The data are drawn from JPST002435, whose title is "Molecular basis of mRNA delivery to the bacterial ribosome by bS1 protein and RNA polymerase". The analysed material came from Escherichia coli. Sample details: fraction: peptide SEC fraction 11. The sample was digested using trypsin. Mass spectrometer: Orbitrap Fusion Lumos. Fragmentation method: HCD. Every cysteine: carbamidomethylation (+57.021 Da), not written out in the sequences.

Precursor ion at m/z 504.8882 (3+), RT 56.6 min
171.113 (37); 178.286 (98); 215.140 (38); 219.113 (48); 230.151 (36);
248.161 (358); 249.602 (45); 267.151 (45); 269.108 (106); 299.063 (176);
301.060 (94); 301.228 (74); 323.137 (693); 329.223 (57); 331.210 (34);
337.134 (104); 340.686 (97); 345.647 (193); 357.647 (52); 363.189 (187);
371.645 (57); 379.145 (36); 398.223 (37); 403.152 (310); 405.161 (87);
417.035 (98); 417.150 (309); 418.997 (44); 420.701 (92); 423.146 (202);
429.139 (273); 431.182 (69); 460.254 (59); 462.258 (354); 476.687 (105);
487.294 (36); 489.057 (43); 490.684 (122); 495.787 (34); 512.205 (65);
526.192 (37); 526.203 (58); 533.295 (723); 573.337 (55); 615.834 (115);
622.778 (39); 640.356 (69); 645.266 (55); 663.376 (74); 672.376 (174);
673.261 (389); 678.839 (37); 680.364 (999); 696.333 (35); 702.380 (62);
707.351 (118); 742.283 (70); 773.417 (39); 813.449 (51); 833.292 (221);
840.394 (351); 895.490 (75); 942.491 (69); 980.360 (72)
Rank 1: MHCPFCFAVDTK, 0.99
Chemical formula: C66H97N17O18S3; Theoretical neutral mass: 1511.6360 Da; Matched intensity: 58%; Cleavages seen: 9 of 11; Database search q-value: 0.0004; Protein match: Transcriptional repressor NrdR (nrdR, P0A8D2); Neutral mass: 1511.643 Da; Order taken from the database: M1-H2, T11-K12
Ions assigned: y2 at 248.161, y3 at 363.189, y4 at 462.258, y5 at 533.295, y5++ at 267.151, y6 at 680.364, y6++ at 340.686, y7 at 840.394, y7++ at 420.701, y10++ at 622.778, b2 at 269.108, b3 at 429.139, b4 at 526.192, b5 at 673.261, b5++ at 337.134, b6 at 833.292, b6++ at 417.150, b7 at 980.360, b7++ at 490.684, b8++ at 526.203, y2-H2O at 230.151, a5 at 645.266, internal AV at 171.113, internal FA at 219.113, internal CFA at 379.145, internal CPF at 405.161
Likely co-fragmented peptide: RIEEITAEIEVGR (3+, m/z 505.61): y3 at 331.210, y4 at 460.254, y5 at 573.337, y6 at 702.380, y7 at 773.417, b7 at 813.449, b8 at 942.491